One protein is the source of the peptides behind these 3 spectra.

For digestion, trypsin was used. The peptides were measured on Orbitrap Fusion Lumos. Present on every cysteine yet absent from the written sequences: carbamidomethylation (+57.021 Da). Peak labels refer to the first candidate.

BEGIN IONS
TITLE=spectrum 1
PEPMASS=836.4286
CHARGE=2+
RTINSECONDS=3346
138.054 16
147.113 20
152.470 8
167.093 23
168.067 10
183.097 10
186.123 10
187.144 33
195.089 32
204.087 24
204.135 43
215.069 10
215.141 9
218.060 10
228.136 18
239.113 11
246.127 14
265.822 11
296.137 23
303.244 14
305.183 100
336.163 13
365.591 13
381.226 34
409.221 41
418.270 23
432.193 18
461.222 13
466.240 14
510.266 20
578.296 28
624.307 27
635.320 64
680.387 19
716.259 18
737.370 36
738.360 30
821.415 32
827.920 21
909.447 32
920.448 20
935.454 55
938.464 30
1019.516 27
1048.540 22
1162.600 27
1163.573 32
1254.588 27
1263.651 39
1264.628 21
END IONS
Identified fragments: y1 +K 147.11 | y2 +G 204.14 | y3 +T 305.18 | y4 +I 418.27 | y5 +C 578.30 | y6 +G 635.32 | y8 +SV 821.42 | y9 +N 935.45 | y10 +I 1048.54 | y11 +N 1162.60 | y12 +T 1263.65 | b2 +TL 215.14 | b4 +GH 409.22 | b5 +T 510.27 | b6 +N 624.31 | b9 +INS 938.46 | b12 +VGC 1254.59 | y2-H2O 186.12 | b9-H2O 920.45 | b9-NH3 2+ 461.22 | b10-H2O 1019.52 | a2 187.14 | a4 381.23 | prec-NH3 2+ 827.92 | GH-CO internal 167.09 | GH internal 195.09 | GC internal 218.06 | NI internal 228.14 | HT internal 239.11 | GHT internal 296.14 | GCIT internal 432.19 | HTNI internal 466.24
Putative peptide: TLGHTNINSVGCITGK (0.99)

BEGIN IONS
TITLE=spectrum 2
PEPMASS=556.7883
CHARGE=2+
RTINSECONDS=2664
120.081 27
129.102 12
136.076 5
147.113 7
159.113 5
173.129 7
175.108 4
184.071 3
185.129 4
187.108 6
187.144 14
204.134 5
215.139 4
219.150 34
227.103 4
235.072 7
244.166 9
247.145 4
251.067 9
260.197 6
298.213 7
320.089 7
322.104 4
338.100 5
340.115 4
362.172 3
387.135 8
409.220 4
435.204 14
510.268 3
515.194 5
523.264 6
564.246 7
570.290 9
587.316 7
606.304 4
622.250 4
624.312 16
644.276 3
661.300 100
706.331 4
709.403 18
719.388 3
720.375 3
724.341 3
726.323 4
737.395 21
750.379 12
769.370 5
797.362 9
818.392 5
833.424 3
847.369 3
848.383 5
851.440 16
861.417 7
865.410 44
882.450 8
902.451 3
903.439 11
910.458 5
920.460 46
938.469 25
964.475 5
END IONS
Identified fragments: y2 +VG 175.11 | b2 +TL 215.14 | b4 +GH 409.22 | b5 +T 510.27 | b6 +N 624.31 | b7 +I 737.40 | b8 +N 851.44 | b9 +S 938.47 | b6-H2O 606.30 | b7-H2O 719.39 | b7-NH3 720.38 | b8-H2O 833.42 | b9-H2O 920.46 | a2 187.14 | a3 244.17 | a7 709.40
Putative peptide: TLGHTNINSVG (0.99)

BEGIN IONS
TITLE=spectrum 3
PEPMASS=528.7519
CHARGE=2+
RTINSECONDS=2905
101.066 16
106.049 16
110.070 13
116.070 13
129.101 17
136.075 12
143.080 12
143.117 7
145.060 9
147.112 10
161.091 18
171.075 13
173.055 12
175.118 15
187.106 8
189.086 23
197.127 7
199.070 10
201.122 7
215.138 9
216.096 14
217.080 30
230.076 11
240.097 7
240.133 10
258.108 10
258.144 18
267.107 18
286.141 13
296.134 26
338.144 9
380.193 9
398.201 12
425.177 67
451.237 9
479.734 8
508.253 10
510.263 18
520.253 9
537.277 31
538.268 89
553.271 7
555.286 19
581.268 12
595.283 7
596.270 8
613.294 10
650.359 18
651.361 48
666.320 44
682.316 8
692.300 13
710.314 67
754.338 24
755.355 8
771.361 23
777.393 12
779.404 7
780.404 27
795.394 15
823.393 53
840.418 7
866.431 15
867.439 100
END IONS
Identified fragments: y1 +S 106.05 | y5 613.29 | y7 +SA 771.36 | b2 +DG 173.06 | b3 +I 286.14 | b6 +SAH 581.27 | b7 +E 710.31 | b8 +L 823.39 | y2-H2O 216.10 | y2-NH3 217.08 | y5-H2O 595.28 | y5-NH3 596.27 | y6-H2O 666.32 | y7-NH3 754.34 | y8-H2O 866.43 | b7-H2O 692.30 | a2 145.06 | a3 258.14 | a6 553.27 | a7 682.32 | a8 795.39 | SAH internal 296.13 | AHE internal 338.14 | HEL internal 380.19 | SAHE internal 425.18 | HELQ internal 508.25 | H immonium 110.07
Putative peptide: DGISAHELQS (0.99)

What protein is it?
Glutamate dehydrogenase (g.30546, A0A1B6F7Z4, Cuerna arida).

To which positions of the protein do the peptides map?
TLGHTNINSVG (228-238), TLGHTNINSVGCITGK (228-243), DGISAHELQS (326-335).

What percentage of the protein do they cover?
Coverage 5% (26/540 residues).